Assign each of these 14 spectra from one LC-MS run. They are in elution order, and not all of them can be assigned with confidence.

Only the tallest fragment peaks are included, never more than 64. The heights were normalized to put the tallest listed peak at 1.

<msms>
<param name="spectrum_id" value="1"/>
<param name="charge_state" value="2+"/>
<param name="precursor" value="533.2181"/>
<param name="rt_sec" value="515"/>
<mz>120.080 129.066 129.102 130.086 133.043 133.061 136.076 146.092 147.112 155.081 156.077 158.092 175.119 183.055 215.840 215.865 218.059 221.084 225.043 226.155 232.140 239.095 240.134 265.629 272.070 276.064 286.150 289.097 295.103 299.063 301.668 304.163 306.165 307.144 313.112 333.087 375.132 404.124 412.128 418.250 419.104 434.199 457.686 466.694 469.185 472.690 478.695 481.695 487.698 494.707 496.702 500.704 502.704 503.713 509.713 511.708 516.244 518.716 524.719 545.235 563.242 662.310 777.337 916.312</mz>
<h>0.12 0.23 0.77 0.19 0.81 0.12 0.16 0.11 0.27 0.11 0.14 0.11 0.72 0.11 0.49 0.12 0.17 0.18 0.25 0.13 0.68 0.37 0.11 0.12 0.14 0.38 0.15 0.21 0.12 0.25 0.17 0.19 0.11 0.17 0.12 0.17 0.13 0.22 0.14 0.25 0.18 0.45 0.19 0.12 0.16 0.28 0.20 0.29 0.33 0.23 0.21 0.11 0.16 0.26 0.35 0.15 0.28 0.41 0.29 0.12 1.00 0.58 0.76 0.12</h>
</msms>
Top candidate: AGC(+57.02)DVESDGR (prob. 99%)
Intensity explained: 38%; Precursor neutral mass: 1064.422 Da
Matched peaks:
175.12 → y1
232.14 → y2
434.20 → y4
563.24 → y5
662.31 → y6
777.34 → y7
469.19 → y8++
129.07 → b2
289.10 → b3
404.12 → b4
158.09 → y1-NH3
545.24 → y5-H2O
333.09 → internal-GC(+57.02)D
375.13 → internal-C(+57.02)DV
133.04 → immonium C(cam)

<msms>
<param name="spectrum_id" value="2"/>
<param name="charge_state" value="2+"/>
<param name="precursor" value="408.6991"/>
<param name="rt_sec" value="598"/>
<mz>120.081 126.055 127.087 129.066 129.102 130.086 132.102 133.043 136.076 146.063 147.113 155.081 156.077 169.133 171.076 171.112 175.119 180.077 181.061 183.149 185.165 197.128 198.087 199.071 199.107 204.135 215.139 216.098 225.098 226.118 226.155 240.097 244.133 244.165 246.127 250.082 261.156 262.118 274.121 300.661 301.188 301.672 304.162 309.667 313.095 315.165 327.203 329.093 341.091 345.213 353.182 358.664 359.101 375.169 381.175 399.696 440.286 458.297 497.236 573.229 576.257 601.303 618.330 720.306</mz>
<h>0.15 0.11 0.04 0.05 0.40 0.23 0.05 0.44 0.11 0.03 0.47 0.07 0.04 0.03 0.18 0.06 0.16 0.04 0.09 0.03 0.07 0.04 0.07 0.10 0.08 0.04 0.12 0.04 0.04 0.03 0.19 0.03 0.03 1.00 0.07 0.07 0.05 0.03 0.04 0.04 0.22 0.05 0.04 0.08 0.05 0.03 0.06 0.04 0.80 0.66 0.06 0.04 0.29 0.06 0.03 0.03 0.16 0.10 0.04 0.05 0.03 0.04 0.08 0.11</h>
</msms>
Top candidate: E(-18.01)SC(+57.02)LTPK (prob. 60%); or ES(-18.01)C(+57.02)LTPK (prob. 30%)
Source protein: Albumin (Alb, P07724); Precursor neutral mass: 815.384 Da
Matched peaks, assuming the first:
147.11 → y1
244.17 → y2
345.21 → y3
458.30 → y4
618.33 → y5
309.67 → y5++
353.18 → y6++
199.07 → b2
359.10 → b3
573.23 → b5
129.10 → y1-H2O
130.09 → y1-NH3
226.16 → y2-H2O
327.20 → y3-H2O
440.29 → y4-H2O
601.30 → y5-NH3
300.66 → y5-H2O++
181.06 → b2-H2O
341.09 → b3-H2O
171.08 → a2
399.70 → p-H2O++
171.11 → internal-TP-CO
197.13 → internal-LT-H2O
199.11 → internal-TP
215.14 → internal-LT
246.13 → internal-C(+57.02)L-CO
274.12 → internal-C(+57.02)L
375.17 → internal-C(+57.02)LT
133.04 → immonium C(cam)

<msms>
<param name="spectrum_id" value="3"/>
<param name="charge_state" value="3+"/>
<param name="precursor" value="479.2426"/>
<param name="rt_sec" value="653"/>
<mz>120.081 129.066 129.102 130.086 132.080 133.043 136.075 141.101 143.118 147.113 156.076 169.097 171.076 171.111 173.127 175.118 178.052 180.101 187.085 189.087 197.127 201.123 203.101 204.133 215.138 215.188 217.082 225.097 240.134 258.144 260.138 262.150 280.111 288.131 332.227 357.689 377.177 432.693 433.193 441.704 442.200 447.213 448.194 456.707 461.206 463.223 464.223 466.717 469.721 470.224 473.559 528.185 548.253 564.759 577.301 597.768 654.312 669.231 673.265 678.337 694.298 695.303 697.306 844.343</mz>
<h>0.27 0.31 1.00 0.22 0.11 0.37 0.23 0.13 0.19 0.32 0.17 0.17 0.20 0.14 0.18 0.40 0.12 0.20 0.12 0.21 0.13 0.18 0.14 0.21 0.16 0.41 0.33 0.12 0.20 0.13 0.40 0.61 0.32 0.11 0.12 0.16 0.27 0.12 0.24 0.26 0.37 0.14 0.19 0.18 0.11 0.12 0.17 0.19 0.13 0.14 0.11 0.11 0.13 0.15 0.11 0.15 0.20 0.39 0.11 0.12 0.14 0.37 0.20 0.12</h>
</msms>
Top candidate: KLEDEC(+57.02)SELK(+57.02)K (prob. 25%); or KLEDEC(+57.02)SE(+57.02)LKK (prob. 5%); or something unlisted (prob. 70%)
Precursor neutral mass: 1434.706 Da
Matched peaks, assuming the first:
147.11 → y1
332.23 → y2
597.77 → y9++
654.31 → y10++
129.10 → y1-H2O
130.09 → y1-NH3
844.34 → b7-H2O
473.56 → p-NH3+++
133.04 → immonium C(cam)

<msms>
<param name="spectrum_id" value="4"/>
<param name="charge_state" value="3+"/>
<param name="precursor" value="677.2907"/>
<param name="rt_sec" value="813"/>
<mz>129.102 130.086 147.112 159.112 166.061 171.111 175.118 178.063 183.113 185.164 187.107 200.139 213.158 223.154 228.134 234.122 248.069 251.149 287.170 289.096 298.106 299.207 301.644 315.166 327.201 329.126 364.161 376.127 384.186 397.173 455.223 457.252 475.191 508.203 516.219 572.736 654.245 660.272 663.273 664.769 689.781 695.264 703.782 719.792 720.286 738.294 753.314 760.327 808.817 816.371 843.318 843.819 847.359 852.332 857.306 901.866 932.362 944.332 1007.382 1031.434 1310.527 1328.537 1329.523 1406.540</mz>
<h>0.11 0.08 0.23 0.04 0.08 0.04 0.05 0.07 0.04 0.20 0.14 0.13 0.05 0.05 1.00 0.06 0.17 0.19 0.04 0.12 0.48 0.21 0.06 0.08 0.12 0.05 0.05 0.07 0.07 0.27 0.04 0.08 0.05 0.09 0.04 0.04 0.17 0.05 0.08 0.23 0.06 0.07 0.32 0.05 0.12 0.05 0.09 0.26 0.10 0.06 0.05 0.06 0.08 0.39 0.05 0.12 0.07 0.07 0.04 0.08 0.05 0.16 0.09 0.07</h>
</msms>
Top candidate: GGLVSC(+57.02)QPSHC(+57.02)SPHEVC(+47.98)K (prob. 90%)
Intensity explained: 69%; Source protein: Mucin-2 (Fcgbpl1, E9PVG8); Precursor neutral mass: 2028.850 Da
Matched peaks:
147.11 → y1
298.11 → y2
397.17 → y3
663.27 → y5
760.33 → y6
847.36 → y7
1007.38 → y8
1328.54 → y11
664.77 → y11++
808.82 → y13++
852.33 → y14++
901.87 → y15++
228.13 → b3
327.20 → b4
129.10 → y1-H2O
130.09 → y1-NH3
508.20 → y4-H2O
1310.53 → y11-H2O
719.79 → y12-H2O++
720.29 → y12-NH3++
843.32 → y14-H2O++
843.82 → y14-NH3++
200.14 → a3
299.21 → a4
159.11 → internal-VS-CO
171.11 → internal-GL
185.16 → internal-LV-CO
187.11 → internal-VS
213.16 → internal-LV
248.07 → internal-SC(+57.02)
289.10 → internal-C(+57.02)Q
364.16 → internal-PHE
376.13 → internal-SC(+57.02)Q

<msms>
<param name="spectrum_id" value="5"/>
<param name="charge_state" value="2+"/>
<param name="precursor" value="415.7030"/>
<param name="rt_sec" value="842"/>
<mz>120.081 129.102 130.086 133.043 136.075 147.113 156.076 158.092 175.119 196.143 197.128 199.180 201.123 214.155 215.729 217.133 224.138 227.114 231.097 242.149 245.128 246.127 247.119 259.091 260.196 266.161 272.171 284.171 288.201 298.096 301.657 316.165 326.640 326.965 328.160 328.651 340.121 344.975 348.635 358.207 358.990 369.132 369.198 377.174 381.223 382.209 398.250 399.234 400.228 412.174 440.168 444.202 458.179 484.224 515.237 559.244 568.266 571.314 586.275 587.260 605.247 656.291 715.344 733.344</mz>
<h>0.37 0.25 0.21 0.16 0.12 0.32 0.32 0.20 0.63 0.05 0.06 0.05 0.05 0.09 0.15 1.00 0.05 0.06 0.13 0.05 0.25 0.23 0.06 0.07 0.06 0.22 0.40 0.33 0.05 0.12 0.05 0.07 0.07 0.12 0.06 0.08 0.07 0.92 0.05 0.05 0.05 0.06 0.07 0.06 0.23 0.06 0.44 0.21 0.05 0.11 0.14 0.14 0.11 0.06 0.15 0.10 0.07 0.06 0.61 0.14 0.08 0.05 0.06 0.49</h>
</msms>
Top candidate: PFAAC(+57.02)HK (prob. 99%)
Intensity explained: 42%; Precursor neutral mass: 829.391 Da
Matched peaks:
147.11 → y1
284.17 → y2
444.20 → y3
515.24 → y4
586.28 → y5
733.34 → y6
245.13 → b2
316.17 → b3
129.10 → y1-H2O
130.09 → y1-NH3
266.16 → y2-H2O
217.13 → a2
369.13 → internal-AC(+57.02)H
440.17 → internal-AAC(+57.02)H
120.08 → immonium F
133.04 → immonium C(cam)

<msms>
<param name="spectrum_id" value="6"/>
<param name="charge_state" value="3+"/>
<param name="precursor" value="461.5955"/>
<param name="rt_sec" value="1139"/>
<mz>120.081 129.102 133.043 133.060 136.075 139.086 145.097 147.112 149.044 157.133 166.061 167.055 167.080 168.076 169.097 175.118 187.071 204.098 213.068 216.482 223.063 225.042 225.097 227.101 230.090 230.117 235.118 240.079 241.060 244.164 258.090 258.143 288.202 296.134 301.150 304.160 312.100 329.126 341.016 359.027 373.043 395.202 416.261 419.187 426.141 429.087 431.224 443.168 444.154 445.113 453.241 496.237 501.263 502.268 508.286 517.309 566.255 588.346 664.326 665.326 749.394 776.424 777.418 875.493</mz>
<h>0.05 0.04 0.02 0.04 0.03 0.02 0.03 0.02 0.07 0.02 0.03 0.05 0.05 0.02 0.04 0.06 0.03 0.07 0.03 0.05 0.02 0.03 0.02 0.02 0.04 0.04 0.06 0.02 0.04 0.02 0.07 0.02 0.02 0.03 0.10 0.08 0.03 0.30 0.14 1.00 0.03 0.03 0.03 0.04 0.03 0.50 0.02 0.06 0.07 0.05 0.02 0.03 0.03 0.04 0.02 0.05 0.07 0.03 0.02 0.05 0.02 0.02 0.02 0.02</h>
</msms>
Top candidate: IASHVVSTATQLR (prob. 90%)
Intensity explained: 7%; Source protein: Reticulon-2 (Rtn2, O70622); Precursor neutral mass: 1381.765 Da
Matched peaks:
175.12 → y1
288.20 → y2
416.26 → y3
517.31 → y4
588.35 → y5
776.42 → y7
875.49 → y8
508.29 → b5
777.42 → b8-H2O
157.13 → a2
244.16 → a3

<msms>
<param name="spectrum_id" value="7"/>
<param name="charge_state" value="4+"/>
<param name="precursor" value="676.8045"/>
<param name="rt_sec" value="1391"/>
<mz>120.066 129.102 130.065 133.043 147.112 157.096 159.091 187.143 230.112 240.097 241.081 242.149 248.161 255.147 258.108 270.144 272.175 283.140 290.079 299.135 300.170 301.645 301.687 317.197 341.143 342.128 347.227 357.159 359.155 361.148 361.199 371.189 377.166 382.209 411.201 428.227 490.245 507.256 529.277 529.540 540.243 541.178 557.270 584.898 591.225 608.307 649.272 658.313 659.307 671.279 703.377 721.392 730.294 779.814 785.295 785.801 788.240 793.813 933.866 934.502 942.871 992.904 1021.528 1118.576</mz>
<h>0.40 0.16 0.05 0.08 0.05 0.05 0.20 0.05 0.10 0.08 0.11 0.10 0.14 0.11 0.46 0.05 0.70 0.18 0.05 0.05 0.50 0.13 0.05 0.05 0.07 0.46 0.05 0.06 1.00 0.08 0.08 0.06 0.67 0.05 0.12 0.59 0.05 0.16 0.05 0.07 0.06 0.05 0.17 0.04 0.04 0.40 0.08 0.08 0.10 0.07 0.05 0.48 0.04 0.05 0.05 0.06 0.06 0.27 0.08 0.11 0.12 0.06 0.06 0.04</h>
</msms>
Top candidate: C(+57.02)QDHSC(+57.02)KPGQVC(+57.02)EPSGGVLTC(+57.02)VTK (prob. 99%)
Intensity explained: 30%; Precursor neutral mass: 2703.189 Da
Matched peaks:
147.11 → y1
248.16 → y2
347.23 → y3
507.26 → y4
608.31 → y5
721.39 → y6
361.20 → y6++
934.50 → y9
1021.53 → y10
1118.58 → y11
541.18 → b4
788.24 → b6
649.27 → b11++
793.81 → b13++
529.54 → b13+++
942.87 → b17++
129.10 → y1-H2O
703.38 → y6-H2O
591.23 → b10-NH3++
785.30 → b13-NH3++
933.87 → b17-H2O++
133.04 → a1
283.14 → internal-PGQ
299.14 → internal-PSGG
382.21 → internal-PGQV
671.28 → internal-PGQVC(+57.02)E
785.80 → b13-NH3++ iso1

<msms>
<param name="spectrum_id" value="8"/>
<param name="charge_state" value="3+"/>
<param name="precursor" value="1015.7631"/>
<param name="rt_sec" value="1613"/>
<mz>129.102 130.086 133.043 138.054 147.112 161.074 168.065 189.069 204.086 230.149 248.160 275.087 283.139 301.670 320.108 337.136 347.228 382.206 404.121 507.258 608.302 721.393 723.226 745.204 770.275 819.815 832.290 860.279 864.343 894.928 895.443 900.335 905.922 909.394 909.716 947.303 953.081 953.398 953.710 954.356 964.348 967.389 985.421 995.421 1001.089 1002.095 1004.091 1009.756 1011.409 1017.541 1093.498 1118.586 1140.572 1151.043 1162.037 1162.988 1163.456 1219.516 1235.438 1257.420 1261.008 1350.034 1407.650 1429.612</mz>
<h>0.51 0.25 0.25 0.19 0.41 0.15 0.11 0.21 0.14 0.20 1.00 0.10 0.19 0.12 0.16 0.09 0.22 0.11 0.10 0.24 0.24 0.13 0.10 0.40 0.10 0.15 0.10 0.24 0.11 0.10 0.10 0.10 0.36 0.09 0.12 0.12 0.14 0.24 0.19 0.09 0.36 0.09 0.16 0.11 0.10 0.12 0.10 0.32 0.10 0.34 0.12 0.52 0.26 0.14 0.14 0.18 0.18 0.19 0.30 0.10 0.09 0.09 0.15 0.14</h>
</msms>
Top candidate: unknown
Precursor neutral mass: 3044.267 Da

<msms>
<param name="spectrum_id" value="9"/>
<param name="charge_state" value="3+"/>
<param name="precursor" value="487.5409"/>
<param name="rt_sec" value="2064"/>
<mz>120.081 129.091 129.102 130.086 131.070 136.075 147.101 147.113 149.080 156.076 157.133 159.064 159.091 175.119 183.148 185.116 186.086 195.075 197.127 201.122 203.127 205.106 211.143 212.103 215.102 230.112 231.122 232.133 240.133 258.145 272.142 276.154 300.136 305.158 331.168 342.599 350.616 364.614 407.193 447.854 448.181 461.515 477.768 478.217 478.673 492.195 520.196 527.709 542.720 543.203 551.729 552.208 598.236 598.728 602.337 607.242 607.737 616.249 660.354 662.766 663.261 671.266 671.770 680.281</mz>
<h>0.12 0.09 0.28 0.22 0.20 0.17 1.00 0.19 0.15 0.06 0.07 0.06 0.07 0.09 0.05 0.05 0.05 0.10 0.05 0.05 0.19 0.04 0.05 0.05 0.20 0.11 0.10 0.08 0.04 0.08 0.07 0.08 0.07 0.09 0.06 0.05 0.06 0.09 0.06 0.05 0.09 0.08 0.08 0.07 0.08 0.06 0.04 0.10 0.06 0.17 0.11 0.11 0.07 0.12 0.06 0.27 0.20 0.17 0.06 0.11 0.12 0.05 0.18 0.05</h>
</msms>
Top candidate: TQEAMEAALAMEK with a calcium ion in place of two protons (+37.947 Da); the site is not settled (prob. 90%)
Precursor neutral mass: 1459.601 Da
Matched peaks:
147.11 → y1
276.15 → y2
407.19 → y3
551.73 → y10++
616.25 → y11++
680.28 → y12++
230.11 → b2
129.10 → y1-H2O
130.09 → y1-NH3
258.15 → y2-H2O
542.72 → y10-H2O++
607.24 → y11-H2O++
607.74 → y11-NH3++
671.27 → y12-H2O++
671.77 → y12-NH3++
212.10 → b2-H2O

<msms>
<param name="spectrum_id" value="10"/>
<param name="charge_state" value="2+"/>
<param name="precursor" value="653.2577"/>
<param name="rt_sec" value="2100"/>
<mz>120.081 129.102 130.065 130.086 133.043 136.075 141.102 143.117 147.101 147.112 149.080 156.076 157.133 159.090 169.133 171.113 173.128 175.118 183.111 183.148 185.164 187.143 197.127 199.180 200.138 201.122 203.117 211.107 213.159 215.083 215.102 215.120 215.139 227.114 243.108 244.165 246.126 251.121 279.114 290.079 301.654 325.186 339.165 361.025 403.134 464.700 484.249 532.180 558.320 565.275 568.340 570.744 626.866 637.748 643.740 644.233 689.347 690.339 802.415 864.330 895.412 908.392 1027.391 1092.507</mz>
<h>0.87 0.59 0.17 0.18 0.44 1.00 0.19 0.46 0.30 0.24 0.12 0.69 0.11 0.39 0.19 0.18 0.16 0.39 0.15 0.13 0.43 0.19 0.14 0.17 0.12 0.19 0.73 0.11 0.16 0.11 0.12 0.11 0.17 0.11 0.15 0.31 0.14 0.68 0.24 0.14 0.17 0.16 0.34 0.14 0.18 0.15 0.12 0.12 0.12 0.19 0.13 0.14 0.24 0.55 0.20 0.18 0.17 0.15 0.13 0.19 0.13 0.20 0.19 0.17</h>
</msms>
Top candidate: FMYGFQEC(+57.02)SH (prob. 85%); or something unlisted (prob. 15%)
Intensity explained: 30%; Source protein: Prostate and testis expressed 9 (Pate9, Q3UW02); Precursor neutral mass: 1304.501 Da
Matched peaks:
156.08 → y1
243.11 → y2
403.13 → y3
532.18 → y4
864.33 → y7
1027.39 → y8
279.11 → b2
251.12 → a2
120.08 → immonium F
133.04 → immonium C(cam)
136.08 → immonium Y

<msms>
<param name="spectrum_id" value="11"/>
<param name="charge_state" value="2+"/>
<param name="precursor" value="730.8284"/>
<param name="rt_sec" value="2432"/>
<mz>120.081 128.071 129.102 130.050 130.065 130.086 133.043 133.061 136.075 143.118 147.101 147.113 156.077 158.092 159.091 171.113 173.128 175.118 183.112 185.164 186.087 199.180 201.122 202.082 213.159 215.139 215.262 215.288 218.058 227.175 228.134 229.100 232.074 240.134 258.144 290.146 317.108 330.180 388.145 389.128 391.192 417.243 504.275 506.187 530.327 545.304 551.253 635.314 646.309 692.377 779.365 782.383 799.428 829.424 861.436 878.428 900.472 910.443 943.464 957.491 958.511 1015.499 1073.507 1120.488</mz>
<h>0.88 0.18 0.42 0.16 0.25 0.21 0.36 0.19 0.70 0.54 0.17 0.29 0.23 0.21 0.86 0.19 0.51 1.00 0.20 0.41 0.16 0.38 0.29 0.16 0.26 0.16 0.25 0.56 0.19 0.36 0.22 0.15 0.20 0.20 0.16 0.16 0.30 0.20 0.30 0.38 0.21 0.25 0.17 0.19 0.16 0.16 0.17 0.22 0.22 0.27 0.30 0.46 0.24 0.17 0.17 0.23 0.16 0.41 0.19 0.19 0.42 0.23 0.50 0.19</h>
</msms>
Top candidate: SDNAYQFMLTDR (prob. 99%)
Intensity explained: 29%; Precursor neutral mass: 1459.642 Da
Matched peaks:
175.12 → y1
290.15 → y2
391.19 → y3
504.28 → y4
635.31 → y5
782.38 → y6
910.44 → y7
1073.51 → y8
317.11 → b3
388.15 → b4
158.09 → y1-NH3
120.08 → immonium F
136.08 → immonium Y

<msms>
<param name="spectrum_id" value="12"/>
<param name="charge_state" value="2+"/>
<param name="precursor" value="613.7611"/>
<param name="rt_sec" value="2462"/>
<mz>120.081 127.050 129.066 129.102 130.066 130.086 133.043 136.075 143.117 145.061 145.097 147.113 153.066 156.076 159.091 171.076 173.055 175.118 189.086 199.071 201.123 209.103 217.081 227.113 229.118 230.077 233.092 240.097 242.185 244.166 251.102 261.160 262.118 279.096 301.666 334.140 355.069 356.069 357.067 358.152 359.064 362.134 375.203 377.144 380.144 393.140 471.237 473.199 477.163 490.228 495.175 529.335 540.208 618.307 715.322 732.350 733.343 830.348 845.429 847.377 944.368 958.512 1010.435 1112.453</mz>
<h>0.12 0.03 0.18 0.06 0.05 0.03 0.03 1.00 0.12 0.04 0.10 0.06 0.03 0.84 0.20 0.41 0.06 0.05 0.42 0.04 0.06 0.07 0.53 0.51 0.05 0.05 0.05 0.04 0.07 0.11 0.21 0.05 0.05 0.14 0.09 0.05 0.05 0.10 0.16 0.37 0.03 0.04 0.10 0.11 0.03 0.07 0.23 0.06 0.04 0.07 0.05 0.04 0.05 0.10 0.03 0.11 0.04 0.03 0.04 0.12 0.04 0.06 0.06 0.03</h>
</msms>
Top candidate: TDYDNFLMAH (prob. 99%)
Intensity explained: 68%; Precursor neutral mass: 1225.508 Da
Matched peaks:
156.08 → y1
227.11 → y2
358.15 → y3
471.24 → y4
618.31 → y5
732.35 → y6
847.38 → y7
1010.44 → y8
217.08 → b2
380.14 → b3
495.18 → b4
209.10 → y2-H2O
715.32 → y6-NH3
830.35 → y7-NH3
199.07 → b2-H2O
362.13 → b3-H2O
477.16 → b4-H2O
189.09 → a2
230.08 → internal-DN
251.10 → internal-DY-CO
261.16 → internal-FL
262.12 → internal-NF
279.10 → internal-DY
375.20 → internal-NFL
377.14 → internal-DNF
393.14 → internal-YDN
490.23 → internal-DNFL
540.21 → internal-YDNF
120.08 → immonium F
136.08 → immonium Y

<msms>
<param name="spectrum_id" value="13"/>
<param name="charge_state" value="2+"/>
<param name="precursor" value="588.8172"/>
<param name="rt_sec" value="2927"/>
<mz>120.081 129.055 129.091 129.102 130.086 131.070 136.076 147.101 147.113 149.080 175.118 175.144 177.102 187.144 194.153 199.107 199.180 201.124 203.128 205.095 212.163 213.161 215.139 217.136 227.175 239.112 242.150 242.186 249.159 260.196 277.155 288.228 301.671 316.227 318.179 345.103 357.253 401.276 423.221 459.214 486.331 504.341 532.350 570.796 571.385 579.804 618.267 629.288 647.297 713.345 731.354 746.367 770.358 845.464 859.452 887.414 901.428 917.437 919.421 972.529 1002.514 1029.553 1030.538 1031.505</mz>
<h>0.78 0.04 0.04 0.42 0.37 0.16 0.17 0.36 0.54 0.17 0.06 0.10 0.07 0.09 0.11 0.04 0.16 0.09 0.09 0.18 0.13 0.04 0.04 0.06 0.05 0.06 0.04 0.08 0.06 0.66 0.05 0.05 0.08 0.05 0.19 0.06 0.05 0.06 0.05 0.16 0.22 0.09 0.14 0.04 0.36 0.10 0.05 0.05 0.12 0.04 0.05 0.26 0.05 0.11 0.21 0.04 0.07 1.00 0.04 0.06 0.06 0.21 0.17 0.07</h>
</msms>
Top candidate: FGLLVSYDLK, carrying a sodium ion in place of a proton (+21.982 Da) at an undetermined site (prob. 90%)
Source protein: Mucin-2 (Fcgbpl1, E9PVG8); Precursor neutral mass: 1175.620 Da
Matched peaks:
147.11 → y1
260.20 → y2
647.30 → y5
746.37 → y6
859.45 → y7
972.53 → y8
1029.55 → y9
205.10 → b2
318.18 → b3
917.44 → b8
129.10 → y1-H2O
130.09 → y1-NH3
242.19 → y2-H2O
629.29 → y5-H2O
177.10 → a2
579.80 → p-H2O++
199.18 → internal-LL-CO
213.16 → internal-LV
227.18 → internal-LL
120.08 → immonium F
136.08 → immonium Y

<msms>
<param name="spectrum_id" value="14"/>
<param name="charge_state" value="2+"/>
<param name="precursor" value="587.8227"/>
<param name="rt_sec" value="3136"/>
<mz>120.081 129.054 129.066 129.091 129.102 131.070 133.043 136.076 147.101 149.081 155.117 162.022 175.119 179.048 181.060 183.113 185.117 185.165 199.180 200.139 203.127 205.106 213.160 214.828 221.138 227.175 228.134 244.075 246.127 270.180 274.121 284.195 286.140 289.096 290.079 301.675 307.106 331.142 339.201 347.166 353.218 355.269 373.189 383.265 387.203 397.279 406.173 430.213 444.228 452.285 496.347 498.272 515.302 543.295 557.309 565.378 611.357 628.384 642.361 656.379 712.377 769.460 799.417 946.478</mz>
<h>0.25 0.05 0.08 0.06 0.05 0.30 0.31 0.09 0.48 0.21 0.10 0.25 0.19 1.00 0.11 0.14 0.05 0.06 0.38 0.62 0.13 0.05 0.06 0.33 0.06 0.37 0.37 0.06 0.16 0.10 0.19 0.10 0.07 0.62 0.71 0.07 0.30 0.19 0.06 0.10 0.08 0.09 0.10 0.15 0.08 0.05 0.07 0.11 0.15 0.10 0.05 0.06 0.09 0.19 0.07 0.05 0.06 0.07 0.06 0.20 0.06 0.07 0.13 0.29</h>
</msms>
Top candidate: ILVGLC(+57.02)IVQC(+57.02) (prob. 99%)
Intensity explained: 45%; Source protein: WAP four-disulfide core domain protein 3 (Wfdc3, Q14AE4); Precursor neutral mass: 1173.631 Da
Matched peaks:
179.05 → y1
307.11 → y2
406.17 → y3
227.18 → b2
383.27 → b4
496.35 → b5
656.38 → b6
769.46 → b7
289.10 → y2-H2O
290.08 → y2-NH3
199.18 → a2
355.27 → a4
628.38 → a6
270.18 → internal-LVG
331.14 → internal-GLC(+57.02)
373.19 → internal-C(+57.02)IV
387.20 → internal-LC(+57.02)I
430.21 → internal-VGLC(+57.02)
444.23 → internal-GLC(+57.02)I
133.04 → immonium C(cam)

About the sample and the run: This sample is of Mus musculus origin. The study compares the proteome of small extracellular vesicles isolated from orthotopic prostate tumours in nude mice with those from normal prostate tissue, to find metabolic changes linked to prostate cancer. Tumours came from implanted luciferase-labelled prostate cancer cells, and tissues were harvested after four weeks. sEVs isolated by ultracentrifugation with an iodixanol cushion; urea lysis, reduction and alkylation, acetone precipitation, trypsin digestion, C18 desalting; label-free LC-MS/MS on a Q Exactive HF. Enzymatic digestion was performed using trypsin. Spectra were recorded on Q Exactive HF using HCD fragmentation.